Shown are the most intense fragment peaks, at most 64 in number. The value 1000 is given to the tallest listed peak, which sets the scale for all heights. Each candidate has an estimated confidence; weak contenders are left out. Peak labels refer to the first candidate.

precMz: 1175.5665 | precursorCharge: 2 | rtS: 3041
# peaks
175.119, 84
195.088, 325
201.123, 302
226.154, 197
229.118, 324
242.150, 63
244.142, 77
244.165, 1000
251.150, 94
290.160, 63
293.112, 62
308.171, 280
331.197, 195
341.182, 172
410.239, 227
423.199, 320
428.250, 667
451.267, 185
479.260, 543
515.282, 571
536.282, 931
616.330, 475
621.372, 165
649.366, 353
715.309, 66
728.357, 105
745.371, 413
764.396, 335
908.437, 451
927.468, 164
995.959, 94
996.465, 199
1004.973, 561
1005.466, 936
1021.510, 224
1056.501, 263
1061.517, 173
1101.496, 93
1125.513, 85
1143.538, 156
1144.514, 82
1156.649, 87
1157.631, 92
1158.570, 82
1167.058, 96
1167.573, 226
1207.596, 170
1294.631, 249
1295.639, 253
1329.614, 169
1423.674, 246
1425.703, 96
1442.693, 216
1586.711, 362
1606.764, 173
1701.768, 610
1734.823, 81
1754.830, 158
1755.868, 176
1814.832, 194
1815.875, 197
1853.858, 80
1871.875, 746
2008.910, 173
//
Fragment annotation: 244.165 y2; 331.197 y3; 428.250 y4; 515.282 y5; 616.330 y6; 745.371 y7; 908.437 y8; 1021.510 y9; 1207.596 y10; 1294.631 y11; 1423.674 y12; 1701.768 y14; 1814.832 y15; 1871.875 y16; 2008.910 y17; 1004.973 y17^2; 1061.517 y18^2; 229.118 b2; 479.260 b4; 536.282 b5; 649.366 b6; 764.396 b7; 1056.501 b9; 1143.538 b10; 1329.614 b11; 1442.693 b12; 226.154 y2-H2O; 410.239 y4-H2O; 1853.858 y16-H2O; 995.959 y17-H2O^2; 996.465 y17-NH3^2; 1125.513 b10-H2O; 201.123 a2; 451.267 a4; 621.372 a6; 1167.058 precursor-NH3^2; 195.088 internal HG; 251.150 internal IH; 293.112 internal YE; 308.171 internal IHG; 423.199 internal HGID; 1295.639 y11 iso1
Candidates, best first:
1. DLIHGIDYESWLYETSPSPK: 0.99
Chemical formula: C108H156N24O35
Calculated monoisotopic mass: 2349.1165 Da
Share of listed intensity explained: 79%
Measured neutral mass: 2349.118 Da

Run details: The sample was prepared from Salmonella enterica subsp. enterica serovar Cerro. The protease used was trypsin. The instrument used was Q Exactive.